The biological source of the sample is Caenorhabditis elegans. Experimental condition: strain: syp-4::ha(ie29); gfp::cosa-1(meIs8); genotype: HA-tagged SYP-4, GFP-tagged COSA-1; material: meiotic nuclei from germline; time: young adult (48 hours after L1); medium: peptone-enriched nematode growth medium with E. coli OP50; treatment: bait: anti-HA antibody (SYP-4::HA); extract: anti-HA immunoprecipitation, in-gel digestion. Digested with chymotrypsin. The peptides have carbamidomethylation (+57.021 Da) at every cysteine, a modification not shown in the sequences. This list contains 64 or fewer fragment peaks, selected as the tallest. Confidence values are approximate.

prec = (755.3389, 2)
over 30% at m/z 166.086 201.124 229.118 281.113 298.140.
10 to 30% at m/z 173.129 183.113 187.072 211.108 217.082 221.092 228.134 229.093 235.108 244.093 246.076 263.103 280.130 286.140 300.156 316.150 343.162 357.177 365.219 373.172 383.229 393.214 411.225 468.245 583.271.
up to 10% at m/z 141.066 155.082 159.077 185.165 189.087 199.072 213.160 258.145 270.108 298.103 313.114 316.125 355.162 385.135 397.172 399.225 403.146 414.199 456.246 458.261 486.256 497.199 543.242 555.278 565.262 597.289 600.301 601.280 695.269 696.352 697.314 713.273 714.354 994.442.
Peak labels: 166.09 is y1 +F, 281.11 is y2 +D, 229.12 is b2 +EV, 316.15 is b3 +S, 486.26 is b5 +LG, 601.28 is b6 +D, 263.10 is y2-H2O, 211.11 is b2-H2O, 298.14 is b3-H2O, 411.23 is b4-H2O, 468.25 is b5-H2O, 583.27 is b6-H2O, 696.35 is b7-H2O, 201.12 is a2, 458.26 is a5, 159.08 is int(AD-CO), 187.07 is int(AD), 189.09 is int(SE-CO), 199.07 is int(SE-H2O), 217.08 is int(SE), 228.13 is int(LN), 229.09 is int(NN), 258.15 is int(SLG), 286.14 is int(LGD), 316.13 is int(NNS), 343.16 is int(DLN), 373.17 is int(SLGD), 399.23 is int(LGDL), 403.15 is int(SEAD)
First choice: EVSLGDLNNSEADF
Certainty: 0.99
Other possibilities: -
Mods: none
Share of listed intensity explained: 64%
Observed mass: 1508.663 Da
Order taken from the database: E1-V2, L4-G5, L7-A12